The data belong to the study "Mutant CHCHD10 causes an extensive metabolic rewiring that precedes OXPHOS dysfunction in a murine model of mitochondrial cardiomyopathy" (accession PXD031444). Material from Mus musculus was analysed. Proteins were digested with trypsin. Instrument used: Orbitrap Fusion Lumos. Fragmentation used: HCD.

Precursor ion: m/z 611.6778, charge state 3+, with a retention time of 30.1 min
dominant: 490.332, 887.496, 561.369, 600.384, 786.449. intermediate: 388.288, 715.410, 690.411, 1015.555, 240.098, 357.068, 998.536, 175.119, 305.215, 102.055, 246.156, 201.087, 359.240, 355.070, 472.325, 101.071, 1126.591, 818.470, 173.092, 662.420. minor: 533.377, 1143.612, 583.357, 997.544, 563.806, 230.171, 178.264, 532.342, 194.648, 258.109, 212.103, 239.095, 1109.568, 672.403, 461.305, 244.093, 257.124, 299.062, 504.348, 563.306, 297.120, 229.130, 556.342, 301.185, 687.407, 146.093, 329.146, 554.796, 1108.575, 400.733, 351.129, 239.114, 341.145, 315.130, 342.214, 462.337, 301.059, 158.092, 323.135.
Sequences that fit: {"GK[TMTpro]AEQQTADQLLAR": "99%"}
Elemental formula: C71[13C]7H134N22[15N]2O26
Mass error: +2.1 ppm
Matched intensity: 79%
Bond coverage: 12 of 13
Organism: Mus musculus
Observed mass: 1832.012 Da
Stretches of unproven order: G1-K2
Ions assigned: 101.071 (imm. Q), 102.055 (imm. E), 158.092 (y1-17), 173.092 (int. TA), 175.119 (y1), 201.087 (int. AE), 229.130 (y2-17), 240.098 (int. EQ-18), 244.093 (int. DQ), 246.156 (y2), 257.124 (int. QQ), 258.109 (int. EQ), 305.215 (tag ion), 315.130 (int. ADQ), 329.146 (int. AEQ), 342.214 (y3-17), 359.240 (y3), 400.733 (b5-18^2), 462.337 (a2), 472.325 (y4), 490.332 (b2), 504.348 (int. K[TMTpro]A), 533.377 (a3), 561.369 (b3), 563.306 (y10-18^2), 583.357 (y5-17), 600.384 (y5), 662.420 (a4), 672.403 (b4-18), 690.411 (b4), 715.410 (y6), 786.449 (y7), 818.470 (b5), 887.496 (y8), 997.544 (y9-18), 998.536 (y9-17), 1015.555 (y9), 1126.591 (y10-17), 1143.612 (y10)